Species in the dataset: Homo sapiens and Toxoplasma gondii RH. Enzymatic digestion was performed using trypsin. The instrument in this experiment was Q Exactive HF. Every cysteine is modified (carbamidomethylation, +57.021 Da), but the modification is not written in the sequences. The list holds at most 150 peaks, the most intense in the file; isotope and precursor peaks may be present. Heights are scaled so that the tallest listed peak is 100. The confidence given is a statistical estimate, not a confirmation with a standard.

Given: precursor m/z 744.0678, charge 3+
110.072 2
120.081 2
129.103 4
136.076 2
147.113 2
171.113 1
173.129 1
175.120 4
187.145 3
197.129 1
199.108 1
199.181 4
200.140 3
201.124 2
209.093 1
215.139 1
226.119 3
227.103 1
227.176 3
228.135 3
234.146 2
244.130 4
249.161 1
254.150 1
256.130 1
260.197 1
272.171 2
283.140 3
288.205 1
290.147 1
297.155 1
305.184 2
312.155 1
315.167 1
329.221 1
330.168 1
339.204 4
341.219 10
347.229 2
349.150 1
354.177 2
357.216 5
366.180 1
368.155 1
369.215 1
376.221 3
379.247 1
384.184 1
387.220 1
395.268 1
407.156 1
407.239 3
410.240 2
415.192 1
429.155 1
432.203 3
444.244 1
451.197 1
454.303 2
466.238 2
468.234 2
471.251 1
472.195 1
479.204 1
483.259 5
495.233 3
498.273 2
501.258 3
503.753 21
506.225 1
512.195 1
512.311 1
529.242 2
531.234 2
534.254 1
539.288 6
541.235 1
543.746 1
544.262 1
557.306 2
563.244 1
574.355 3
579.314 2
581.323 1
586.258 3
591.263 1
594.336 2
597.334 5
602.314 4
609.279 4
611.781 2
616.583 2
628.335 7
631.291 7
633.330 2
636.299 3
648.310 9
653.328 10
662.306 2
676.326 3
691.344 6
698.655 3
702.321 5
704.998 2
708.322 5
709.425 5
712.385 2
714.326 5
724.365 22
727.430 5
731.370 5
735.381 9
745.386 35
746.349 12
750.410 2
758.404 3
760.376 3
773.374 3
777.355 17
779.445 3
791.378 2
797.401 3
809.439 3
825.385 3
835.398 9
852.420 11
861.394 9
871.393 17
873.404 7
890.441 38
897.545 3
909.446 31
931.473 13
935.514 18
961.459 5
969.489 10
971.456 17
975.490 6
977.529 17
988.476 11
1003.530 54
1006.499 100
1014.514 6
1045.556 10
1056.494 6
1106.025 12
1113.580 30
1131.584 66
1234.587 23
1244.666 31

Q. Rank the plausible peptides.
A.
* IINISSVIGVGGNPGQANYAASK	high, 99%

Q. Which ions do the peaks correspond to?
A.
| m/z | ion |
|---|---|
| 147.11 | y(1) |
| 234.15 | y(2) |
| 305.18 | y(3) |
| 376.22 | y(4) |
| 539.29 | y(5) |
| 653.33 | y(6) |
| 724.37 | y(7) |
| 852.42 | y(8) |
| 909.45 | y(9) |
| 1006.50 | y(10) |
| 503.75 | y(10)++ |
| 1234.59 | y(13) |
| 227.18 | b(2) |
| 341.22 | b(3) |
| 454.30 | b(4) |
| 727.43 | b(7) |
| 897.55 | b(9) |
| 129.10 | y(1)-H2O |
| 636.30 | y(6)-NH3 |
| 835.40 | y(8)-NH3 |
| 609.28 | y(13)-NH3++ |
| 709.43 | b(7)-H2O |
| 199.18 | a(2) |
| 283.14 | internal PGQ |
| 297.16 | internal NIS-H2O |
| 315.17 | internal NIS |
| 349.15 | internal ANY |
| 354.18 | internal PGQA |
| 136.08 | immonium Y |
Likely also present: DKIQLIENMLDR [z=2] - y(1) 175.12, b(2) 244.13, y(2) 290.15, b(3) 357.22, y(6) 777.36, y(7) 890.44, y(8) 1003.53, y(9) 1131.58, y(10) 1244.67